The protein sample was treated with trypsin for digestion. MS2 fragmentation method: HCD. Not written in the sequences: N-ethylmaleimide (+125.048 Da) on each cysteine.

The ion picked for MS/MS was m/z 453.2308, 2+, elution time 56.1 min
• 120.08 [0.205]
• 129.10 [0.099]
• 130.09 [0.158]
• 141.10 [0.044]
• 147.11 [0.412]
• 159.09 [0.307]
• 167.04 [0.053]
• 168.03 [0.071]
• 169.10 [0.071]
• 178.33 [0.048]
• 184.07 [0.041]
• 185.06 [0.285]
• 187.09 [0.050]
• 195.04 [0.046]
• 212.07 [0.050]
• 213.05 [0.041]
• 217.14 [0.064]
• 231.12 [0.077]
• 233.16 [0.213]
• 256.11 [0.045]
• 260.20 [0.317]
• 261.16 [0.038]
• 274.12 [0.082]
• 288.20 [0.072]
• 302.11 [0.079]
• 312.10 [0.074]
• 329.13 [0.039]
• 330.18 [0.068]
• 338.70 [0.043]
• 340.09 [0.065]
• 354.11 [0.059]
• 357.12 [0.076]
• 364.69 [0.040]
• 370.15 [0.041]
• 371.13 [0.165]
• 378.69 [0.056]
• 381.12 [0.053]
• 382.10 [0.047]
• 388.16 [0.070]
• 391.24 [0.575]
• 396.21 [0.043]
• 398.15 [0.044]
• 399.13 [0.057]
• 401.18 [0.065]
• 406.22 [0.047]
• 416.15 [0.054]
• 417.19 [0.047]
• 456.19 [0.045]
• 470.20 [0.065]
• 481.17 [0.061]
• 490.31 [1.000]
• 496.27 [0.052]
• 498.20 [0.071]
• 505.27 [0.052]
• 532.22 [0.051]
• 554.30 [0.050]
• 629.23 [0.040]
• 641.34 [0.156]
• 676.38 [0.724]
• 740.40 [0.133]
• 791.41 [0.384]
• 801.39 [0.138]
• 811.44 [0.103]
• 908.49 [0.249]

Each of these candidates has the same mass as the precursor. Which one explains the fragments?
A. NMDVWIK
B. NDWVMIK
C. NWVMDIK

Answer: B, NDWVMIK.

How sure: 99%
Fragment assignments: 147.11 (y1+); 260.20 (y2+); 391.24 (y3+); 490.31 (y4+); 676.38 (y5+); 338.70 (y5++); 791.41 (y6+); 396.21 (y6++); 416.15 (b3+); 129.10 (y1-H2O+); 130.09 (y1-NH3+); 330.18 (y5-NH3++); 212.07 (b2-H2O+); 213.05 (b2-NH3+); 398.15 (b3-H2O+); 399.13 (b3-NH3+); 498.20 (b4-NH3+); 629.23 (b5-NH3+); 388.16 (a3+); 231.12 (internal VM); 274.12 (internal DW-CO); 302.11 (internal DW); 401.18 (internal DWV); 417.19 (internal WVM); 532.22 (internal DWVM); 159.09 (imm. W)